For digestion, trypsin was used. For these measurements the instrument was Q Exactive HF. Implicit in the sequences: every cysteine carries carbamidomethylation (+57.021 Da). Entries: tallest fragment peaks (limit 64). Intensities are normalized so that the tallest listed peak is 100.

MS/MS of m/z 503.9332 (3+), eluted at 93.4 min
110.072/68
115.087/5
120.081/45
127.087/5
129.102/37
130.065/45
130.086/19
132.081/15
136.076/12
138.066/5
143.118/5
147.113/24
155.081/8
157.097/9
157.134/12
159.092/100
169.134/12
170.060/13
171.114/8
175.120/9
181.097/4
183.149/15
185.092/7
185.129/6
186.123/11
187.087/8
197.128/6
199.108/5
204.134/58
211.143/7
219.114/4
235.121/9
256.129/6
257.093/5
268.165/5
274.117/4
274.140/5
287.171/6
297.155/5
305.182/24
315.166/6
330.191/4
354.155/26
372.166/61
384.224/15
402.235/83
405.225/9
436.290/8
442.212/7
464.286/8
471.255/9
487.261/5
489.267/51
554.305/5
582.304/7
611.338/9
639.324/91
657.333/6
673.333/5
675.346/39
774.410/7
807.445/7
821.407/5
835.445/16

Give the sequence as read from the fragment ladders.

Precursor (3+) at m/z 503.9332: neutral mass 1508.778 Da.

y series (read from the C-terminus; start 19.018, water plus a proton):
y1 147.113: +128.095 = K
y2 204.134: +57.021 = G
y3 305.182: +101.048 = T
y4 402.235: +97.053 = P
y5 489.267: +87.032 = S
y6 675.346: +186.079 = W
y7 774.410: +99.064 = V
Subtract the last y ion from the whole peptide (MH+): 735.38 = residues left unassigned

b series, read from the N-terminus, beginning at a proton (1.007):
b? 372.166: +371.159 = residues left unassigned
b? 582.304: +210.138 = perhaps L/I + P (order unknown)
b? 639.324: +57.020 = G
b? 835.445: +196.121 = perhaps P + V (order unknown)

The complement of y 774.410 lies 97.06 from b 639.324: P

From these steps alone: [gap 371.159][gap 210.138]GPVWSPTGK.

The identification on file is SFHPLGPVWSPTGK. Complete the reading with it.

SFH accounts for the 371.159 gap (calc. 371.159).
PL accounts for the 210.138 gap (calc. 210.137).
Total: 1508.778 Da calculated, 1508.778 Da from the precursor.

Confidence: 99%
Interpreted peaks:
m/z 159.092: Imm-W
m/z 639.324: b(6)
m/z 402.235: y(4)
m/z 110.072: Imm-H
m/z 372.166: b(3)
m/z 204.134: y(2)
m/z 489.267: y(5)
m/z 120.081: Imm-F
m/z 675.346: y(6)
m/z 129.102: y(1)-H2O
m/z 354.155: b(3)-H2O
m/z 147.113: y(1)
m/z 305.182: y(3)
m/z 130.086: y(1)-NH3
m/z 835.445: b(8)
m/z 183.149: int(PL-CO)
m/z 384.224: y(4)-H2O
m/z 169.134: int(PV-CO)
m/z 186.123: y(2)-H2O
m/z 157.097: int(SP-CO)
m/z 405.225: int(HPLG)
m/z 235.121: int(HP)
m/z 471.255: y(5)-H2O
m/z 155.081: int(GP)
m/z 171.114: int(LG)
m/z 464.286: int(PLGPV)
m/z 211.143: int(PL)
m/z 582.304: b(5)
m/z 774.410: y(7)
m/z 185.092: int(SP)
m/z 657.333: y(6)-H2O
m/z 197.128: int(PV)
m/z 256.129: int(PTG)
m/z 287.171: y(3)-H2O
m/z 199.108: int(PT)
m/z 143.118: int(LG-CO)
m/z 127.087: int(GP-CO)
m/z 554.305: a(5)
m/z 268.165: int(PLG)
m/z 673.333: b(13)-H2O²⁺
m/z 181.097: int(PT-H2O)
m/z 274.117: int(WS)